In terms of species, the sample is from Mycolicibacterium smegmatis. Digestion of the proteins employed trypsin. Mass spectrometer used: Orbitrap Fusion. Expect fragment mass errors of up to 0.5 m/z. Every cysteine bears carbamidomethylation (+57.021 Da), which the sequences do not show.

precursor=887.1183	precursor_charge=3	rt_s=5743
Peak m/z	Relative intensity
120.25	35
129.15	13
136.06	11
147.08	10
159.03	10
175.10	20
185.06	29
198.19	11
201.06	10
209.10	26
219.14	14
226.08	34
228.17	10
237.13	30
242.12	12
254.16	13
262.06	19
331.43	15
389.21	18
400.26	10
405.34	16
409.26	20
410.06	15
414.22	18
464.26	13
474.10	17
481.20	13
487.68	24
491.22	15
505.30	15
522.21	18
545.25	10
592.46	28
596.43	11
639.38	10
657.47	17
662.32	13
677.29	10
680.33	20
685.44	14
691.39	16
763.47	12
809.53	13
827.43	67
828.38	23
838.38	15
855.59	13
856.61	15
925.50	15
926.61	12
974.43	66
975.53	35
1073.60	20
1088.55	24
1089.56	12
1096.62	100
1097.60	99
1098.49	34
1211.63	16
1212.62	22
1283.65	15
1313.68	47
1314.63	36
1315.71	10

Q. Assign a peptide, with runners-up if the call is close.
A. HVAGVDTFFVATTPQYSFVSSSLAK (99%)

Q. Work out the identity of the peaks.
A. F immonium (120.25), y1-18 (129.15), Y immonium (136.06), y1 (147.08), a2 (209.10), b2-18 (219.14), b2 (237.13), y4-18 (400.26), b8^2+ (414.22), b5 (464.26), b9^2+ (487.68), y5 (505.30), y6 (592.46), y12^2+ (657.47), b7-18 (662.32), b7 (680.33), y7 (691.39), b8 (827.43), b8 iso1 (828.38), y8 (838.38), y9 (925.50), b9 (974.43), b9 iso1 (975.53), b10 (1073.60), y10 (1088.55), y10 iso1 (1089.56), y12 (1313.68), y12 iso1 (1314.63)

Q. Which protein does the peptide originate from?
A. Phosphopantetheine adenylyltransferase (coaD, A0QV16), residues 107 to 131.

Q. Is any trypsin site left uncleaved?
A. No.

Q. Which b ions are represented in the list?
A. b2, b5, b7, b8, b9 and b10.

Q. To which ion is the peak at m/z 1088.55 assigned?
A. The peak at m/z 1088.55 is assigned to y10, which represents the last 10 residues (YSFVSSSLAK), charge 1+.